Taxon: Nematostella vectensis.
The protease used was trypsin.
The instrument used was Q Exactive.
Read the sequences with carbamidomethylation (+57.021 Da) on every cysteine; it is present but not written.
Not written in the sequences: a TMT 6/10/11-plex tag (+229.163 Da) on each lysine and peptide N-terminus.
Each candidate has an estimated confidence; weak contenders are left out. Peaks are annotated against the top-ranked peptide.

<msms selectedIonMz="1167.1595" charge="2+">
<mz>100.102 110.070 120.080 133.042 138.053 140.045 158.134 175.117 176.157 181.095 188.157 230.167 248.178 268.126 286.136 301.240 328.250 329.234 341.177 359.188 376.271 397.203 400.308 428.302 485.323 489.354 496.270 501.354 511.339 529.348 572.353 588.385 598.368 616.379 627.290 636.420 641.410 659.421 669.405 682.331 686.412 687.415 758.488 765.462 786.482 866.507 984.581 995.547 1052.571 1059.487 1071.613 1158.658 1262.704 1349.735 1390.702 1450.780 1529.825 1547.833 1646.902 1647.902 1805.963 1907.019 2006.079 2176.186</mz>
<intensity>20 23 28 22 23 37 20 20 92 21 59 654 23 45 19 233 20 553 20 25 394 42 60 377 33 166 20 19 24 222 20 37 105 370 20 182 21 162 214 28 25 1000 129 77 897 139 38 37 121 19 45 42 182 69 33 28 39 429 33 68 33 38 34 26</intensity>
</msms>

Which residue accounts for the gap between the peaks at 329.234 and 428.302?
The gap amounts to 99.068; the matching residue is valine (V) at residue mass 99.068.

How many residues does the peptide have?
Length: 18 residues.

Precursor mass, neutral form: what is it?
2332.304 Da. Working: subtract the proton mass 1.00728 from the m/z, then multiply by 2.

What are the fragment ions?
120.080: immonium F | 230.167: tag ion | 268.126: internal-PTS-H2O | 286.136: internal-PTS | 301.240: a1 | 329.234: b1 | 359.188: internal-VTSA | 376.271: y1 | 397.203: internal-PLGE | 400.308: a2 | 428.302: b2 | 489.354: y2 | 496.270: internal-PTSPL | 501.354: a3 | 511.339: b3-H2O | 529.348: b3 | 588.385: a4 | 598.368: b4-H2O | 616.379: b4 | 627.290: internal-PLGETE | 636.420: y3 | 659.421: a5 | 669.405: b5-H2O | 687.415: b5 | 758.488: a6 | 765.462: y4 | 786.482: b6 | 866.507: y5 | 984.581: b8 | 995.547: y6 | 1052.571: y7 | 1071.613: b9 | 1262.704: y9 | 1349.735: y10 | 1450.780: y11 | 1529.825: y12-H2O | 1547.833: y12 | 1646.902: y13

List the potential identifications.
VVTSAVPTSPLGETEFLK
Match probability: 90%

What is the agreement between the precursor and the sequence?
m/z (calc) = 1167.1721; error = -10.8 ppm.

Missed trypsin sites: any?
No, none.

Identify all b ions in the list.
b1, b2, b3, b4, b5, b6, b8 and b9.